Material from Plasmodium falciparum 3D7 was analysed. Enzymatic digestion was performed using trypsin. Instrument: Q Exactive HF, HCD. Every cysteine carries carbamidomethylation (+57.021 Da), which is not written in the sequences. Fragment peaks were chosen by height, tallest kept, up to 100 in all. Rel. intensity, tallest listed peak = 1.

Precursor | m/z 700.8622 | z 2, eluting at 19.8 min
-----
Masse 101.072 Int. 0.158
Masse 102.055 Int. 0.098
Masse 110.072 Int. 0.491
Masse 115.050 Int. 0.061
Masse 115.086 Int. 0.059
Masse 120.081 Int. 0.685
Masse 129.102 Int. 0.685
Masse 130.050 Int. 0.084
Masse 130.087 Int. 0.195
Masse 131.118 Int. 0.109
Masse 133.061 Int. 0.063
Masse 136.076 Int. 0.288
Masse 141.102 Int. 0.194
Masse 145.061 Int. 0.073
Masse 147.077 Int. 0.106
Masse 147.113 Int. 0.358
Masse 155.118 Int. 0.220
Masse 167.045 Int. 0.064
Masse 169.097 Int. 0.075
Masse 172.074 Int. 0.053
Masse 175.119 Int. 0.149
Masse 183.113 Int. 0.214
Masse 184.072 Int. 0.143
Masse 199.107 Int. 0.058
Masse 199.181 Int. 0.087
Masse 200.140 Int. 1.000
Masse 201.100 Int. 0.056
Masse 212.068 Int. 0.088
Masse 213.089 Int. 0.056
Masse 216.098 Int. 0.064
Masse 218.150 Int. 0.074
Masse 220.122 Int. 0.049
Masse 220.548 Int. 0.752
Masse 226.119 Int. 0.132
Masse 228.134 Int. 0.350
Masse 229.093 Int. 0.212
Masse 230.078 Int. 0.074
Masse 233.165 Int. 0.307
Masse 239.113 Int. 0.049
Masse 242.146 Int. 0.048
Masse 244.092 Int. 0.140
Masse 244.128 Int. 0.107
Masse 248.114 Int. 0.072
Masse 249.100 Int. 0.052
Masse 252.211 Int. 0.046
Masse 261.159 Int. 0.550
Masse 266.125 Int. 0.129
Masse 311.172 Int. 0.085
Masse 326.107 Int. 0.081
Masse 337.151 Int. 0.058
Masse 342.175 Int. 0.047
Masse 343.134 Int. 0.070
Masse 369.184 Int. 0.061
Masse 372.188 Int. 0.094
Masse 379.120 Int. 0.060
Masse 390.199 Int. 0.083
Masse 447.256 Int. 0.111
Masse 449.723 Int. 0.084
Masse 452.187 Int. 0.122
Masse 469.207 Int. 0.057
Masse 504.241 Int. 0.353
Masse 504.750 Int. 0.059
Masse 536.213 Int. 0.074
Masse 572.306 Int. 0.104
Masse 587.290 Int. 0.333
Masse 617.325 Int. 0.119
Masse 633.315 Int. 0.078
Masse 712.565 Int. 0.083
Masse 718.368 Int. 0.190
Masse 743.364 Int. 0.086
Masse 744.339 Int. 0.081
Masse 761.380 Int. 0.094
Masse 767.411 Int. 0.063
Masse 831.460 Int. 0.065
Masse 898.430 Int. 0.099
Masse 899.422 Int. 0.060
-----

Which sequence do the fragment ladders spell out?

Precursor: m/z 700.8622; charge: 2+; neutral mass: 1399.710 Da.

The y-ion series, read from the C-terminus, with a start of 19.018 (water plus a proton):
y1 147.113: +128.095 = K
y2 261.159: +114.046 = N
y3 390.199: +129.040 = E
y4 504.241: +114.042 = N
y5 617.325: +113.084 = L/I
y6 718.368: +101.043 = T
y7 831.460: +113.092 = L/I
What is left from the last y ion to MH+: 569.26 = an unread stretch

b series (read from the N-terminus; start 1.007, a proton):
b2 228.134: +227.127 = a gap (could be A + R, or L/I + N, or Q + V, in either order)
b3 342.175: +114.041 = N

Between the cleavages of b 342.175 and y 831.460, by the precursor mass: 228.09 = a gap (could be M + P, or N + N, in either order)

These steps get as far as [gap 227.127]N[gap 228.09]LTLNENK, leaving the gaps open. L stands for leucine or isoleucine, which have the same mass.

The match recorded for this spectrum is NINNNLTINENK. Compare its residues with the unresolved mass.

The gap of 227.127 is NI, calculated 227.127.
The gap of 228.09 is NN, calculated 228.086.
Peptide mass: 1399.706 Da (calculated).

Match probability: 99%
Annotation:
immonium E: 102.055
y1-H2O: 129.102
y1-NH3: 130.087
y1: 147.113
a2: 200.140
b2: 228.134
y2-NH3: 244.128
y2: 261.159
b3: 342.175
internal NNN: 343.134
y3-H2O: 372.188
y3: 390.199
y4: 504.241
y10++: 587.290
y5: 617.325
y6: 718.368
y7: 831.460